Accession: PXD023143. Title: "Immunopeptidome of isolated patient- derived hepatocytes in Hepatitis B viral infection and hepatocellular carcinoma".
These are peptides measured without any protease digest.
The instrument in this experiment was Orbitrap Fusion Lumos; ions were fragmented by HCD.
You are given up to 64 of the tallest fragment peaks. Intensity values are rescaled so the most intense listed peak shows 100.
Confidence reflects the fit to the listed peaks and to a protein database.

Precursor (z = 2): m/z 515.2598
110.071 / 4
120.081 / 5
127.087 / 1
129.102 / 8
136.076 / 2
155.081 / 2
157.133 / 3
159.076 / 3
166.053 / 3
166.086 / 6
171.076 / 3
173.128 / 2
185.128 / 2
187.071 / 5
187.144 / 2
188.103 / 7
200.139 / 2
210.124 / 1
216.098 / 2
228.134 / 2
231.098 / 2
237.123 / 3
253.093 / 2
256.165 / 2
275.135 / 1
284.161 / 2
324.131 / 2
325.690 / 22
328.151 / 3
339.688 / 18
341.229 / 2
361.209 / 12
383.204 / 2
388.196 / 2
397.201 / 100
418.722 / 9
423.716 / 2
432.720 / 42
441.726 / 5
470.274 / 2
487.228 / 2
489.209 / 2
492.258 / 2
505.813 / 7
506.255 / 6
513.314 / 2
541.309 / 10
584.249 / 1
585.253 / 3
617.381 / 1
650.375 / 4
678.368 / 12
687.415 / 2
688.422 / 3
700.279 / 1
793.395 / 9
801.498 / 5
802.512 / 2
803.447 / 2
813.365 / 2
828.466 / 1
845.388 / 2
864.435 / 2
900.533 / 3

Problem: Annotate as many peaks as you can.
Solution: 166.086 is y1 +F; 237.123 is y2 +A; 489.209 is y4 +HD; 845.388 is y7 +REA; 185.128 is b2 +AL; 341.229 is b3 +R; 470.274 is b4 +E; 541.309 is b5 +A; 678.368 is b6 +H; 339.688 is b6++; 793.395 is b7 +D; 397.201 is b7++; 864.435 is b8 +A; 432.720 is b8++; 388.196 is b7-H2O++; 423.716 is b8-H2O++; 157.133 is a2; 513.314 is a5; 650.375 is a6; 506.255 is parent-H2O++; 159.076 is internal DA-CO; 187.071 is internal DA; 253.093 is internal HD; 324.131 is internal AHD; 110.071 is H immonium; 120.081 is F immonium

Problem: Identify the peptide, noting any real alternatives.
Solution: ALREAHDAF
P(correct): 99%

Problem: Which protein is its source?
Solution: Spectrin alpha chain, non-erythrocytic 1 (SPTAN1, Q13813), residues 2128 to 2136.

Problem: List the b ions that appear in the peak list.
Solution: b2, b3, b4, b5, b6, b7 and b8.

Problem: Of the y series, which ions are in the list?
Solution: y1, y2, y4 and y7.